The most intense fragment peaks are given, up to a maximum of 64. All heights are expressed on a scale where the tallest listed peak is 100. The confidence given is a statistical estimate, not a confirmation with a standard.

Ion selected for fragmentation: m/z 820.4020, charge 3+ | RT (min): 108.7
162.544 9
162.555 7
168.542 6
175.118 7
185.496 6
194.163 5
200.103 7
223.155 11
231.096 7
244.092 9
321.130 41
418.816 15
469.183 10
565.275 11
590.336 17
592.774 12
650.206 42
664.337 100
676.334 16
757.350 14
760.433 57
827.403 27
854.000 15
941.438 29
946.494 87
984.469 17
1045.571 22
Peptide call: HLDGAAVYNNETEVGEGIQAMIK
ID confidence: 0.60
Close rivals: HIDGAAVYNNETEVGEGIQAMIK 0.30
The sequence fits with Ile and with Leu.
Fragment assignments (best match): 200.103 [internal QA], 223.155 [a2], 231.096 [internal ET], 244.092 [internal NE], 565.275 [b6], 590.336 [y5], 592.774 [b11^2], 664.337 [b7], 757.350 [b14^2], 760.433 [y7], 827.403 [b8], 941.438 [b9], 946.494 [y9], 1045.571 [y10]

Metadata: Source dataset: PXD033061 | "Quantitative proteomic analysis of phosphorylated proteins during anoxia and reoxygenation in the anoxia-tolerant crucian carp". Taxon: Carassius carassius. Peptides were generated by digestion with trypsin. The peptides were measured on Q Exactive.